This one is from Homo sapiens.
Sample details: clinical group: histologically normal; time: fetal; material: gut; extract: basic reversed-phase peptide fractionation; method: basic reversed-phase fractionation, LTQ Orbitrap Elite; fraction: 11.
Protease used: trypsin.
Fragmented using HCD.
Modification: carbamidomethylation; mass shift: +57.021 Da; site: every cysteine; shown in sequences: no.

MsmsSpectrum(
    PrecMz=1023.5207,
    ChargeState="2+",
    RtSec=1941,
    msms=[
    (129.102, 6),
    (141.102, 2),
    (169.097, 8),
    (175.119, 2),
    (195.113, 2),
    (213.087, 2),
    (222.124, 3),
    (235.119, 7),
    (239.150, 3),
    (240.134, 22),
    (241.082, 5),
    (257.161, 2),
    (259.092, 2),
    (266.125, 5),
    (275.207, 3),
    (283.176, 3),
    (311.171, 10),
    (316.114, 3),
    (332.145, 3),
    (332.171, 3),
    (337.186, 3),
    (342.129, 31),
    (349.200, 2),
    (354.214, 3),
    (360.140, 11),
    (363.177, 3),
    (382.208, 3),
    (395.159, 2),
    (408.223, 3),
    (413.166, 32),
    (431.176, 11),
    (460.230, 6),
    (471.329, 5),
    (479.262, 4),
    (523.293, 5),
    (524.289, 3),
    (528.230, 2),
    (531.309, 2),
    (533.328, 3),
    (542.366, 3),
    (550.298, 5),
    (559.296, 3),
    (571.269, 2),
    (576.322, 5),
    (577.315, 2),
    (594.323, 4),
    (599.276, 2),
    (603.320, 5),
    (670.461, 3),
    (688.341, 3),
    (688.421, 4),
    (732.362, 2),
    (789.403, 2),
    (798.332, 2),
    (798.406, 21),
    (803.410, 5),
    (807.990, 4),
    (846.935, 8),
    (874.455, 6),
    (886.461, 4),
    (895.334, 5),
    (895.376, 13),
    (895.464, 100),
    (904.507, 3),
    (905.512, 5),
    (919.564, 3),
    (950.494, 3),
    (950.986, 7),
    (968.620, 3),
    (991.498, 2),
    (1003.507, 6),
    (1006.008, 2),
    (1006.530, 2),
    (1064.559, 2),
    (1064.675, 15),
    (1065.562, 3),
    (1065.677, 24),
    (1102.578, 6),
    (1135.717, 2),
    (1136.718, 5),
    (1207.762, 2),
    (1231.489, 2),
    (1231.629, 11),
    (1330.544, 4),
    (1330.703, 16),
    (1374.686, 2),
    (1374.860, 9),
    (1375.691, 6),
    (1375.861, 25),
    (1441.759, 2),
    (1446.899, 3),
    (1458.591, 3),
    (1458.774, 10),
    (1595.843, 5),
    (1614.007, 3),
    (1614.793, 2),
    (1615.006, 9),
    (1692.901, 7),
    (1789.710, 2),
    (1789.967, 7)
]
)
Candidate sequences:
  KQPPHQVEVEAAEQNVSR (90%)
Precursor error: -1.1 ppm
Explained intensity: 13%
From protein: Unconventional myosin-VIIb (MYO7B, Q6PIF6)
Measured neutral mass: 2045.027 Da
Residues the ladder does not order: K1-Q2, H5-E10, Q14-S17
Ions assigned: b2-NH3+ 240.134; y14++ 798.406; y15++ 846.935; y8+ 874.455; y5+ 603.320; y7+ 803.410; b3-NH3+ 337.186; b2-H2O+ 239.150; b3+ 354.214; y6+ 732.362; y1+ 175.119; y14-H2O++ 789.403; b2+ 257.161